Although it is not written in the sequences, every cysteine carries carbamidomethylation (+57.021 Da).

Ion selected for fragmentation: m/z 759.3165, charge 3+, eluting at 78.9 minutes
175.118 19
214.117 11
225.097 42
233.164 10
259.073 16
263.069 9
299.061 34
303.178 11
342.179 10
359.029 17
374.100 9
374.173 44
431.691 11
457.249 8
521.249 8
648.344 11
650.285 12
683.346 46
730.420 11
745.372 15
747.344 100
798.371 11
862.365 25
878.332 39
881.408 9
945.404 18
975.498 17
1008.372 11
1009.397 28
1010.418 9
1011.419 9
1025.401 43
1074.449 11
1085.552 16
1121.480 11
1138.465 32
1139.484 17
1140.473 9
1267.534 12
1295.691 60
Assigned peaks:
175.12	y1+ +R
303.18	y2+ +Q
521.25	y4+ +M(ox)A
650.29	y5+ +E
747.34	y6+ +P
374.17	y6++
862.37	y7+ +D
431.69	y7++
1009.40	y8+ +M(ox)
1138.47	y9+ +E
878.33	b7+
1025.40	b8+ +F
1267.53	b10+ +LE
457.25	y4-CH4SO+
683.35	y6-CH4SO+
342.18	y6-CH4SO++
798.37	y7-CH4SO+
945.40	y8-CH4SO+
1074.45	y9-CH4SO+
1008.37	b8-NH3+
1121.48	b9-NH3+
263.07	int. M(ox)D
Call: KMDENMEFLEM(ox)DPEM(ox)AQR
P(correct): 99%
Other contenders: none close
Mods: oxidation on M11 and oxidation on M15
Elemental formula: C92H146N24O35S4
Monoisotopic mass: 2274.9265 Da
Precursor mass error: +0.5 ppm

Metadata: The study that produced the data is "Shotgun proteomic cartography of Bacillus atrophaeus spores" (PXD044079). The sample comes from Bacillus atrophaeus ATCC 9372. Recorded for this sample: strain: ATCC 9372; material: spores; extract: SDS-PAGE single band, trypsin digest. The proteins had been digested by trypsin. Data acquired on Q Exactive HF.